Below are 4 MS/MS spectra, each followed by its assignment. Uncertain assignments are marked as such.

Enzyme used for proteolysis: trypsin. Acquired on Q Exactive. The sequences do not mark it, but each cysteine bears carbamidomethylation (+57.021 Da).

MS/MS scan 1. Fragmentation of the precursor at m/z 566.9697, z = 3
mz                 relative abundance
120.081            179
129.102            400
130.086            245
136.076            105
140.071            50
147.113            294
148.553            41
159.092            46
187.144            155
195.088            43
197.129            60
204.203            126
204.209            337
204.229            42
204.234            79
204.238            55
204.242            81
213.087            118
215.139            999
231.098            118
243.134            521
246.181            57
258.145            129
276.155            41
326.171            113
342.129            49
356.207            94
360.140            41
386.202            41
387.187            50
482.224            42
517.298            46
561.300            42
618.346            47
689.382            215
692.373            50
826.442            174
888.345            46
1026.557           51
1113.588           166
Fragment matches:
  129.102 y1-18
  130.086 y1-17
  147.113 y1
  213.087 int. ET-18
  215.139 a2
  231.098 int. ET
  243.134 b2
  258.145 y2-18
  276.155 y2
  342.129 int. EET-18
  360.140 int. EET
  386.202 y3-18
  387.187 y3-17
  517.298 y4
  618.346 y5
  689.382 y6
  826.442 y7
  1026.557 y9
  1113.588 y10
Possible sequences:
1. LEETISSLHATIQEK [more likely than not, 75%]

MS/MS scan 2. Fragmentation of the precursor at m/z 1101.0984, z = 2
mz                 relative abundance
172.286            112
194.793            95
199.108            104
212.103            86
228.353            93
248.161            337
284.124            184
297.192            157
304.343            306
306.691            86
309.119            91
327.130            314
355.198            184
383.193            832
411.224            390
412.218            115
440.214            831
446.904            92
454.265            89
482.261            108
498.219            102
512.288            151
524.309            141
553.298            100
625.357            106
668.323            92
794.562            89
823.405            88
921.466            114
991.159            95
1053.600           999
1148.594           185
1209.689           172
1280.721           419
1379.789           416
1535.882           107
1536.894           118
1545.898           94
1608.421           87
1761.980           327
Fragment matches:
  212.103 b3
  248.161 y2
  284.124 int. PEG
  383.193 int. PGLD
  411.224 y3
  412.218 a5
  440.214 b5
  482.261 int. PEGVV
  524.309 y4
  553.298 int. PEGVVA
  625.357 y5
  921.466 b10
  1053.600 y9
  1148.594 b13
  1209.689 y11
  1280.721 y12
  1379.789 y13
  1535.882 y15
  1536.894 y15 M+1
  1761.980 y17
Possible sequences:
1. GPGLDPEGVVAGVPALFTIYTK [more likely than not, 70%]

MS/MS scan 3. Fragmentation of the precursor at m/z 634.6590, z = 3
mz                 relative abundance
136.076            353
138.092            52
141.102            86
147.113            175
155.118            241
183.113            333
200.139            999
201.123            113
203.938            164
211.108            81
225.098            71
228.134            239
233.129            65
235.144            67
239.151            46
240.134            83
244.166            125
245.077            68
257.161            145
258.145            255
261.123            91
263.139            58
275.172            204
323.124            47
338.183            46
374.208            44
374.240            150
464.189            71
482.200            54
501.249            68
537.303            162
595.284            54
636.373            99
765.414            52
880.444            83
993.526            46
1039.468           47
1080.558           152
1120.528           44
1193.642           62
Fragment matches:
  136.076 immonium Y
  138.092 y2^2
  147.113 y1
  183.113 int. LS-18
  200.139 a2
  201.123 int. LS
  211.108 b2-17
  225.098 int. SH
  228.134 b2
  235.144 int. VY-28
  245.077 int. DE
  257.161 y2-18
  258.145 y2-17
  263.139 int. VY
  275.172 y2
  338.183 int. SHL
  374.208 y6-18^2
  374.240 y3
  482.200 int. EQSH
  537.303 y4
  636.373 y5
  765.414 y6
  880.444 y7
  993.526 y8
  1080.558 y9
  1120.528 b10-17
  1193.642 y10
Possible sequences:
1. NLEQSHLSLDEVYVQK [more likely than not, 75%]

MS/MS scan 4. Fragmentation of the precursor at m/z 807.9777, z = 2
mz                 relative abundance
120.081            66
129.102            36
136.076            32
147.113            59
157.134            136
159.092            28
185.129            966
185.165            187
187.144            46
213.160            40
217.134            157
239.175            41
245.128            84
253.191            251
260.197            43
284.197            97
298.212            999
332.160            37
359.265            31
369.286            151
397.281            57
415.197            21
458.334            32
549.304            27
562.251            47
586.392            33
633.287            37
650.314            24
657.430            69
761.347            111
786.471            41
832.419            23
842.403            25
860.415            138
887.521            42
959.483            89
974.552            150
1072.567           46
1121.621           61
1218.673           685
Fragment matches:
  120.081 immonium F
  129.102 y1-18
  147.113 y1
  157.134 a2
  185.129 b2
  185.165 int. LV-28
  213.160 int. LV
  217.134 int. PF-28
  245.128 int. PF
  260.197 y2
  284.197 int. ALV
  298.212 b3
  332.160 int. PFS
  359.265 y3
  369.286 a4
  397.281 b4
  458.334 y4
  562.251 int. PFSTE
  586.392 y5
  633.287 int. PFSTEA
  657.430 y6
  786.471 y7
  887.521 y8
  974.552 y9
  1121.621 y10
  1218.673 y11
Possible sequences:
1. IALVPFSTEAQVVLK [more likely than not, 75%]